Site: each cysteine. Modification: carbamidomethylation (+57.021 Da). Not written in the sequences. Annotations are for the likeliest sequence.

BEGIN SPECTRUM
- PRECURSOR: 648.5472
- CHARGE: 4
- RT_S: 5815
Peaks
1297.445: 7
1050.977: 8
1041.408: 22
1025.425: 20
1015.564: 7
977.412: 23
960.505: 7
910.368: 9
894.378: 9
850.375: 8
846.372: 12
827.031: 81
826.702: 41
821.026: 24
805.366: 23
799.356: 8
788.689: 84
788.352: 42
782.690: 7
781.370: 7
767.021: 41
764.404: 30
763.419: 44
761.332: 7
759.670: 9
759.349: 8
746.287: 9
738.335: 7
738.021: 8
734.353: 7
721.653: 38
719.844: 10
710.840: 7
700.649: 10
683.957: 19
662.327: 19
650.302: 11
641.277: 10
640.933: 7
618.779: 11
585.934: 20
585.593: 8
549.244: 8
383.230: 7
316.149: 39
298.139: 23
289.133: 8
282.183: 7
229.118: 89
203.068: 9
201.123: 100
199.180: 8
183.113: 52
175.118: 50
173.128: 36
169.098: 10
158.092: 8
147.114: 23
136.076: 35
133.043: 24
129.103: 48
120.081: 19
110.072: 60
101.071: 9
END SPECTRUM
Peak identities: imm. Q at 101.07; imm. H at 110.07; y1-NH3 at 158.09; y1 at 175.12; a2 at 201.12; b2 at 229.12; b3-H2O at 298.14; b3 at 316.15; y4 at 549.24; y15^3+ at 640.93; y16^3+ at 683.96; y17^3+ at 721.65; y18^3+ at 759.35; y19^3+ at 788.35; y19^3+ isotope at 788.69; y20^3+ at 826.70; y20^3+ isotope at 827.03; y13^2+ at 846.37; y7 at 894.38; y8-CH4SO at 977.41; y16^2+ at 1025.43; y8 at 1041.41
Call: IDSLLENDRQQTHM(ox)MDVMQDR
Confidence: 50%
Other possibilities: IDSLLENDRQQTHMM(ox)DVMQDR [35%]; IDSLLENDRQQTHMMDVM(ox)QDR [10%]
These differ only in where the modification sits.
Protein: Clusterin (CLU, A0A5F7ZJ02) | Residues: 199-219 | Species: Macaca mulatta

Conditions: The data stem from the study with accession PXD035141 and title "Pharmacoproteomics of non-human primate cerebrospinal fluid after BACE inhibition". This one is from Macaca mulatta. Experimental condition: material: cerebrospinal fluid. Protease: trypsin. Tandem mass spectra were obtained on Q Exactive by means of HCD fragmentation.